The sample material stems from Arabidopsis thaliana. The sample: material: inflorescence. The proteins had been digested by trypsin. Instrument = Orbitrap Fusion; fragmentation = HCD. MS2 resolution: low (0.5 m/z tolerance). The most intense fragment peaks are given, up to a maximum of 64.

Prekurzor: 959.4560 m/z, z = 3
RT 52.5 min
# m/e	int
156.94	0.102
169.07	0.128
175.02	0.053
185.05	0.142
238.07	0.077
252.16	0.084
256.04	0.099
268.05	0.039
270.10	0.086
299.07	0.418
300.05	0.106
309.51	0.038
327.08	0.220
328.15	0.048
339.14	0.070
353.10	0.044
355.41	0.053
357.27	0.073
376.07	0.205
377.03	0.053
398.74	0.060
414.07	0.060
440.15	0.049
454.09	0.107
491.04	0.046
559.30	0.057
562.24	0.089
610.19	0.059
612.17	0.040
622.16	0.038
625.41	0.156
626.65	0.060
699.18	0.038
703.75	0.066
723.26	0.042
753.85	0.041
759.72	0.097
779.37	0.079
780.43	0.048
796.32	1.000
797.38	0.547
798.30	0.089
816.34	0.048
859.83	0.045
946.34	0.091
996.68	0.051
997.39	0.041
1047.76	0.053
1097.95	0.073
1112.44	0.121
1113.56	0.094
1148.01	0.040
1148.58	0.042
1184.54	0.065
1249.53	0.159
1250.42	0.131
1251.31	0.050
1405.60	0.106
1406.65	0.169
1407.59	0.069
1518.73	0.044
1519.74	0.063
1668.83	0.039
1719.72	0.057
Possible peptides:
1. YYSPATTTTTASLIGVHGSGDPHADNSR (99%)
Matched intensity: 65% | Bond coverage: 17 of 27 | Peptide ends: one end was not made by the enzyme
Ions assigned: 175.02 (y(1) +R) | 376.07 (y(3) +NS) | 562.24 (y(5) +AD) | 699.18 (y(6) +H) | 796.32 (y(7) +P) | 398.74 (y(7)^2) | 1112.44 (y(11)) | 1249.53 (y(12) +H) | 625.41 (y(12)^2) | 1405.60 (y(14) +GV) | 703.75 (y(14)^2) | 1518.73 (y(15) +I) | 816.34 (y(16)^2 +L) | 859.83 (y(17)^2 +S) | 996.68 (y(20)^2 +TTA) | 1097.95 (y(22)^2 +TT) | 1148.01 (y(23)^2 +T) | 327.08 (b(2) +YY) | 414.07 (b(3) +S) | 256.04 (b(4)^2 +P) | 779.37 (y(7)-NH3) | 1184.54 (b(24)-H2O^2) | 299.07 (a(2)) | 759.72 (y(15)^2 or y(23)-H2O^3) | 946.34 (y(19)^2 or b(19)-H2O^2) | 377.03 (y(3) 13C) | 780.43 (y(7)-NH3 13C) | 797.38 (y(7) 13C) | 1113.56 (y(11) 13C) | 1250.42 (y(12) 13C)